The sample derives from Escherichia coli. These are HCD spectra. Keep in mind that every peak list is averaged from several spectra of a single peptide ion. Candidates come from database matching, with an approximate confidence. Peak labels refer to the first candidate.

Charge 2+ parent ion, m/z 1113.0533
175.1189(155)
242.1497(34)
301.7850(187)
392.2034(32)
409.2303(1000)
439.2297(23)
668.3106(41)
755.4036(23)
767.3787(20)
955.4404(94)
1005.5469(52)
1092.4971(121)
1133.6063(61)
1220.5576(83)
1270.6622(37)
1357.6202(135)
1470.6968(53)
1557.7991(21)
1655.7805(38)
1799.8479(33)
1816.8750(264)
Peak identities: 175.1189: y1 +R | 409.2303: y3 +PH | 668.3106: y6 +SGD | 767.3787: y7 +V | 955.4404: y9 +GM | 1092.4971: y10 +H | 1220.5576: y11 +Q | 1357.6202: y12 +H | 1470.6968: y13 +L | 1655.7805: y15 +NA | 242.1497: b2 +IQ | 755.4036: b7 | 1005.5469: b9 +LH | 1133.6063: b10 +Q | 1270.6622: b11 +H | 1557.7991: b14 +GMV | 1816.8750: b17 +SGD | 392.2034: y3-NH3 | 439.2297: b4-H2O | 1799.8479: b17-NH3
Leading candidate: IQQSINALHQHGMVSGDPHR
Probability correct: 99%
Modified residues: none; Explained intensity: 93%; Bonds covered: 11 of 19; Protein: Lipopolysaccharide core heptose(II) kinase WaaY (waaY, P27240); Taxon: Escherichia coli; Order not fixed by the main ion series: I1-Q2, Q3-I5, N6-A7, G12-M13, S15-D17, P18-H19